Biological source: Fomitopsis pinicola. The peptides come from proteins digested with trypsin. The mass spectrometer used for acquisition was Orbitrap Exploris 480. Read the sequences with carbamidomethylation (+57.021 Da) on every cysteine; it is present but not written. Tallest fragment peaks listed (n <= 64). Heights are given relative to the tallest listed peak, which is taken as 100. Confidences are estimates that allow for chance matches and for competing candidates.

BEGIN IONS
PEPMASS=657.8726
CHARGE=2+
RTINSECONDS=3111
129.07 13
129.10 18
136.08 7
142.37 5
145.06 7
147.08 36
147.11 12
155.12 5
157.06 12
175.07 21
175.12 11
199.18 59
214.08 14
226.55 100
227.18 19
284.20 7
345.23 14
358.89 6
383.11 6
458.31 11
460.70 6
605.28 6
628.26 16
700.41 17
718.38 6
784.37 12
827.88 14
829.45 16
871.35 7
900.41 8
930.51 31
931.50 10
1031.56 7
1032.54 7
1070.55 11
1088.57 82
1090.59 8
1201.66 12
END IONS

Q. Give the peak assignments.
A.
175.12,y1+
199.18,a2+
227.18,b2+
284.20,b3+
345.23,y3+
458.31,y4+
700.41,y6+
829.45,y7+
930.51,y8+
1031.56,y9+
1070.55,y10-H2O+
1088.57,y10+
1201.66,y11+

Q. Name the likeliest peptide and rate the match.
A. LLGTTENQLGIR (prob. 99%)

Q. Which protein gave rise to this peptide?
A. Formate dehydrogenase (FOMPIDRAFT_1039841, S8G416, Fomitopsis schrenkii), residues 20 to 31.

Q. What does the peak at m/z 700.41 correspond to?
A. The peak at m/z 700.41 comes from y6+, that is, the last 6 residues (NQLGIR), charge 1+.